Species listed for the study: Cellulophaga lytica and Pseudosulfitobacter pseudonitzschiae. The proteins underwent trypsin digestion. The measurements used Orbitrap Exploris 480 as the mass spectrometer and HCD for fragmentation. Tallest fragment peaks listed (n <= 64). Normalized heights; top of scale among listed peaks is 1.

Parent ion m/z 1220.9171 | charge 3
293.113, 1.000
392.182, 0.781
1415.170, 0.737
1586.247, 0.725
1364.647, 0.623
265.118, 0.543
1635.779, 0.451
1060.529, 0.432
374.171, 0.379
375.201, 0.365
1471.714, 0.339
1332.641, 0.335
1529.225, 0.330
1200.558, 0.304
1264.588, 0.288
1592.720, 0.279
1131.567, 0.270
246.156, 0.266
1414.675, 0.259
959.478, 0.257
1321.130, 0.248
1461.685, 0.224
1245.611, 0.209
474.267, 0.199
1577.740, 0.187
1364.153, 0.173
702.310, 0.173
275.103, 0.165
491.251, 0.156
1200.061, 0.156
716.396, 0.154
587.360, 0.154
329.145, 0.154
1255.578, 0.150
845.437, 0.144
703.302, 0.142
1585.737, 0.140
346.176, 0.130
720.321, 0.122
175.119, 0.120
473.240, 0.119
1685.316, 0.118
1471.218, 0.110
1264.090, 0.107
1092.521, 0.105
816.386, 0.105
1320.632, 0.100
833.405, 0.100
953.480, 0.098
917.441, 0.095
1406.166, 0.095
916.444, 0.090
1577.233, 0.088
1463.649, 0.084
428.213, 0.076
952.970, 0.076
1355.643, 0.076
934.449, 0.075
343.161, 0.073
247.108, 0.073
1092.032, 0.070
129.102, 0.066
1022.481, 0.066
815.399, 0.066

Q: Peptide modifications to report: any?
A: No.

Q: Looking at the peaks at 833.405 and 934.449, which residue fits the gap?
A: Gap: 101.044 | Match: threonine (T) | Residue mass: 101.048

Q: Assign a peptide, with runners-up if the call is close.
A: EYVVNDLTSLQSEYDKAIMESNATNEELVEAR - 0.99

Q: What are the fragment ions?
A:
  175.119 y1
  246.156 y2
  265.118 a2
  275.103 b2-H2O
  293.113 b2
  329.145 int. VND
  343.161 int. NDL
  374.171 b3-H2O
  375.201 y3
  392.182 b3
  428.213 int. VVND
  473.240 b4-H2O
  474.267 y4
  491.251 b4
  587.360 y5
  702.310 b6-H2O
  703.302 b6-NH3
  716.396 y6
  720.321 b6
  815.399 b7-H2O
  816.386 b7-NH3
  833.405 b7
  845.437 y7
  916.444 b8-H2O
  917.441 b8-H2O iso1
  934.449 b8
  952.970 y17++
  953.480 y17++ iso1
  959.478 y8
  1060.529 y9
  1092.032 y19++
  1131.567 y10
  1200.061 y21++
  1200.558 y21++ iso1
  1245.611 y11
  1255.578 y22-NH3++
  1264.090 y22++
  1264.588 y22++ iso1
  1320.632 y23++
  1321.130 y23++ iso1
  1332.641 y12
  1355.643 y24-NH3++
  1364.153 y24++
  1406.166 y25-NH3++
  1414.675 y25++
  1415.170 y25++ iso1
  1461.685 y13
  1471.218 y26++
  1471.714 y26++ iso1
  1577.233 y28-NH3++
  1577.740 y28-NH3++ iso1
  1585.737 y28++
  1592.720 y14

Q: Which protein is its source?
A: Chromosome partitioning protein ParA (Celly_2706, F0RAG0, Cellulophaga lytica), residues 47 to 78.